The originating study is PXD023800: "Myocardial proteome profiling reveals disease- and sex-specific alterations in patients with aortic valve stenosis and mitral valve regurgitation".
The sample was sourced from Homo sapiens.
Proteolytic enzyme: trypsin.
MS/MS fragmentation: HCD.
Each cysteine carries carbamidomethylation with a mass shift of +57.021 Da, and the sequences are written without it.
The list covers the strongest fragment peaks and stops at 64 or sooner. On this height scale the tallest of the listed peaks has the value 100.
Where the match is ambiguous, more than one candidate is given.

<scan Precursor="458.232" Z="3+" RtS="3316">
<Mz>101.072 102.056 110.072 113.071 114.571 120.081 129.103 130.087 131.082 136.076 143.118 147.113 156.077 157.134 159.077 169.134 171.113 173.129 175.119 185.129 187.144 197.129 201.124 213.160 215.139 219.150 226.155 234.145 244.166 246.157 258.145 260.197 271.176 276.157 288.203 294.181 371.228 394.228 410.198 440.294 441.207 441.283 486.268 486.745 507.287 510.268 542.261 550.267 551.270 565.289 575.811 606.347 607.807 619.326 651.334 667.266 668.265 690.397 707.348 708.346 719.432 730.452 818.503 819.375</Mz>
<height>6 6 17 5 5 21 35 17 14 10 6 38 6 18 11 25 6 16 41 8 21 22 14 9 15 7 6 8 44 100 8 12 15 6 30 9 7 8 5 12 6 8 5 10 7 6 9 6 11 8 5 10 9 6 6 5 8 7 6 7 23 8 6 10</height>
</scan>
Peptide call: ASLEGHM(+15.99)EILEK [very strong]
PTMs: oxidation on M7
Formula: C58H97N15O21S
Theoretical neutral mass: 1371.6704 Da
Intensity explained: 30%
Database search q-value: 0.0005
Protein's organism: Homo sapiens
Observed mass: 1371.674 Da
Annotation: a3 at 244.166, y1 at 147.113, y1-H2O at 129.103, y1-NH3 at 130.087, immonium H at 110.072, a2 at 131.082, y9++ at 551.270, b2 at 159.077, y8++ at 486.745, y9-H2O++ at 542.261, y10++ at 607.807, y2-H2O at 258.145, y3-H2O at 371.228, y2 at 276.157, immonium E at 102.056, y11++ at 651.334, y11-CH4SO++ at 619.326, y10-CH4SO++ at 575.811